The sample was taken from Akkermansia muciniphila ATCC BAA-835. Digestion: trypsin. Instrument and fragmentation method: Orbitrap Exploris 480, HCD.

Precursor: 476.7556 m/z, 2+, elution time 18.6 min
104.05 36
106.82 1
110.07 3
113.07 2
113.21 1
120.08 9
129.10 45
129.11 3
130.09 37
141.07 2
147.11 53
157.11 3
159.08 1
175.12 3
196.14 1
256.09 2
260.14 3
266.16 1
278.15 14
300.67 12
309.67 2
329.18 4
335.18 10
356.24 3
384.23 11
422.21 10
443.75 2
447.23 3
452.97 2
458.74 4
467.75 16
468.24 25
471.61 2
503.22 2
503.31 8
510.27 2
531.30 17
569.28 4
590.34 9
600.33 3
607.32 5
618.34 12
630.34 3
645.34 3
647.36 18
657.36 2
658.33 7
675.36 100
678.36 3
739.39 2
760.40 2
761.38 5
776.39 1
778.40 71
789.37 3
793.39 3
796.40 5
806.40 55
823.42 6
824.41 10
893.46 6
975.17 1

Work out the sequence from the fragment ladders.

Since the precursor at m/z 476.7556 has charge 2+, its neutral mass is 951.497 Da.

y ions in order from the C-terminus, measured from water plus a proton (19.018):
y1 147.11: +128.09 = K
y2 278.15: +131.04 = M
y3 335.18: +57.03 = G
y4 422.21: +87.03 = S
y5 569.28: +147.07 = F
y7 739.39: +170.11 = a mass that would fit A + V, or G + L/I
y8 796.40: +57.01 = G
Last y -> MH+ (whole peptide): 156.10 = R

Beginning at a proton (1.007), read the b ions from the N-terminus:
b? 384.23: +383.22 = an unresolved gap
b? 531.30: +147.07 = F
b? 618.34: +87.04 = S
b? 675.36: +57.02 = G
b? 806.40: +131.04 = M
Step from the final b ion to the whole peptide (MH+ - H2O): 128.09 = K

Reading, N- to C-terminus: RG[170.11 Da]FSGMK (unresolved stretches are given as masses).

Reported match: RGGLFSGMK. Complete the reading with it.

Gap 170.11 -> GL (170.106)
Calculated mass 951.496 Da; observed 951.497 Da.

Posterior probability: 0.99
Matched peaks: 675.36 (b7); 778.40 (a8); 806.40 (b8); 147.11 (y1); 129.10 (y1-H2O); 130.09 (y1-NH3); 104.05 (imm(M)); 468.24 (parent-NH3^2); 647.36 (a7); 531.30 (b5); 467.75 (parent-H2O^2); 278.15 (y2); 300.67 (b6-H2O^2); 618.34 (b6); 384.23 (b4); 422.21 (y4); 335.18 (y3); 120.08 (imm(F)); 590.34 (a6); 503.31 (a5); 658.33 (b7-NH3); 796.40 (y8); 329.18 (b7-H2O^2); 569.28 (y5); 600.33 (b6-H2O); 260.14 (y2-H2O); 789.37 (b8-NH3); 356.24 (a4); 129.11 (a1); 309.67 (b6^2); 739.39 (y7); 266.16 (b5^2)